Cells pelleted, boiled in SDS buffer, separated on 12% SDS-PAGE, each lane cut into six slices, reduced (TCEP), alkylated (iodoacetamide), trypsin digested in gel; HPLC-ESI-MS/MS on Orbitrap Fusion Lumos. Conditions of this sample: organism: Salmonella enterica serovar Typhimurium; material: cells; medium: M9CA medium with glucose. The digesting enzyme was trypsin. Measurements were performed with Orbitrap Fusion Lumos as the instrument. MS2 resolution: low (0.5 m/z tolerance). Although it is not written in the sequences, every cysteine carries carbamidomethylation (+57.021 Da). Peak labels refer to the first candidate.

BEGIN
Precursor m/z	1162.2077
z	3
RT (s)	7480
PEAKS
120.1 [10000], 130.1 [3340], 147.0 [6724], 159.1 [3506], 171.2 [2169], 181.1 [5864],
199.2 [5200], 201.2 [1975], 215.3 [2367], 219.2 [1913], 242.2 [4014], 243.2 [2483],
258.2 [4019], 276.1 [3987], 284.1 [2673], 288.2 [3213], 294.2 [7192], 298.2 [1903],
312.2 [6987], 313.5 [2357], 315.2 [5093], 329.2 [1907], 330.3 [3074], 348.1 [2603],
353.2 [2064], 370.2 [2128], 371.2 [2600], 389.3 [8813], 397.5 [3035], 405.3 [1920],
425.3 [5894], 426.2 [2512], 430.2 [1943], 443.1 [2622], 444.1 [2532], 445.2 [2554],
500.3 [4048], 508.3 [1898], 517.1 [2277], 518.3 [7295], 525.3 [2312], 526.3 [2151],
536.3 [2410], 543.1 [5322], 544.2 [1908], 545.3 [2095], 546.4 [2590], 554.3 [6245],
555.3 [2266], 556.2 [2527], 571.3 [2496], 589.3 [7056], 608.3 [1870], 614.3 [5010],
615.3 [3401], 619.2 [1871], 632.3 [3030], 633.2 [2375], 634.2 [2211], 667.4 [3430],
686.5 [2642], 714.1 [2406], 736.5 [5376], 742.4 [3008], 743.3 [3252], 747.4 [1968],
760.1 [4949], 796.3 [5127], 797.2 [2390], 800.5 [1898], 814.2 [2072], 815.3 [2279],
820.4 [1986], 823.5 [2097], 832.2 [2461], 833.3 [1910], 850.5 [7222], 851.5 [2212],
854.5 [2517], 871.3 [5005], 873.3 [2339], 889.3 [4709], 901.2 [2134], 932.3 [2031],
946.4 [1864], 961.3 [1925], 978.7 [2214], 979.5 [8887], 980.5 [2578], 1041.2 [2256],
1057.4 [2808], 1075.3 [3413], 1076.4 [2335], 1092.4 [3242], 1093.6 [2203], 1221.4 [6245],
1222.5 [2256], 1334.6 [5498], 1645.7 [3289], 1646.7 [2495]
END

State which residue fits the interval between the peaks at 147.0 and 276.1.
It works out to 129.1, which fits glutamate (E) (residue mass 129.0).

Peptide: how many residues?
Length: 30 residues.

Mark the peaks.
120.1 imm F, 147.0 y1, 159.1 imm W, 276.1 y2, 371.2 y3-H2O, 389.3 y3, 518.3 y4, 571.3 y5-H2O, 589.3 y5, 632.3 b6, 736.5 y6, 760.1 b7, 823.5 y14 2+, 850.5 y7, 851.5 y7 M+1, 871.3 b8-H2O, 889.3 b8, 979.5 y8, 980.5 y8 M+1, 1057.4 b9-H2O, 1075.3 b9, 1076.4 b9 M+1, 1092.4 y9, 1093.6 y9 M+1, 1221.4 y10, 1222.5 y10 M+1, 1334.6 y11, 1645.7 y14, 1646.7 y14 M+1

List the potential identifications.
ENSDDAQEWQTGTFVMPTLIELENFAELEK
Match probability: 99%

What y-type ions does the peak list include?
y1, y2, y3, y4, y5, y6, y7, y8, y9, y10, y11 and y14.

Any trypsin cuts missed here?
There are none.

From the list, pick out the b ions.
b6, b7, b8 and b9.